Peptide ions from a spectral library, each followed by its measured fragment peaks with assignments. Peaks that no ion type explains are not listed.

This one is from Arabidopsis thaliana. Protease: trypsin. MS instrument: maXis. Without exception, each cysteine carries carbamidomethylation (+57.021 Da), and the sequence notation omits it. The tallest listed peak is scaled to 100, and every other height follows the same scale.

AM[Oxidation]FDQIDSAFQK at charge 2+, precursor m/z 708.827
258.1457	17	y2-NH3
422.2426	25	y3
677.3204	19	y6-H2O
695.3337	67	y6
808.4185	16	y7
919.4467	100	y8-NH3
936.4702	23	y8
1051.5093	60	y9
1198.5714	89	y10
ID confidence: 99%

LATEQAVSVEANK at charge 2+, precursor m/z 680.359
231.0980	9	int TE
261.1572	7	y2
268.1653	7	b3-H2O
286.1762	18	b3
332.1924	15	y3
359.1541	17	int TEQ
397.2091	23	b4-H2O
415.2180	10	b4
430.1908	8	int ATEQ
443.2236	13	y4-H2O
461.2356	31	y4
529.2631	7	y10-NH3++
560.3033	7	y5
579.2980	9	y11-H2O++
647.3351	100	y6
746.4025	53	y7
817.4431	84	y8
928.4765	15	y9-NH3
945.4993	48	y9
1074.5410	27	y10
1175.5900	13	y11
ID confidence: 99%